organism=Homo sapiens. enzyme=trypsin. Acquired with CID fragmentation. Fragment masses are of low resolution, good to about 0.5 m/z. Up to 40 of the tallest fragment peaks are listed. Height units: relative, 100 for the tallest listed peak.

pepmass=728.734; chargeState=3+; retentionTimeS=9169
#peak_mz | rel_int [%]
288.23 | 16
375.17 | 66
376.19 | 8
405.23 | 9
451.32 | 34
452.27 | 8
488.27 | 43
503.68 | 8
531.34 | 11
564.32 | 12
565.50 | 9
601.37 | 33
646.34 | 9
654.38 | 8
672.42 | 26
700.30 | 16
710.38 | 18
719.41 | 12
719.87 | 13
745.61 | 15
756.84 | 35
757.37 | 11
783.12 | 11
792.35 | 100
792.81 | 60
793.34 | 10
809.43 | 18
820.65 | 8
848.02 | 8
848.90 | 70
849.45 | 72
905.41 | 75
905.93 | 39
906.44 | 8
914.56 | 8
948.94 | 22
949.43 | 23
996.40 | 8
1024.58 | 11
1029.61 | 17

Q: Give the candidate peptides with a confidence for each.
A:
1. (+304.21)-IIDYSQMDELALLSLR [0.99]

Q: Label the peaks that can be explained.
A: 288.23 is y2 | 375.17 is y3 | 376.19 is y3 isotope | 405.23 is b4^2 | 488.27 is y4 | 531.34 is b2 | 601.37 is y5 | 646.34 is b3 | 654.38 is y6-H2O | 672.42 is y6 | 700.30 is b9^2 | 756.84 is b10^2 | 792.35 is b11^2 | 809.43 is b4 | 848.90 is b12^2 | 905.41 is b13^2 | 914.56 is y8 | 949.43 is b14^2 | 1024.58 is b6 | 1029.61 is y9

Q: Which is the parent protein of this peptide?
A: Protein RRP5 homolog (PDCD11, Q14690), residues 421 to 436.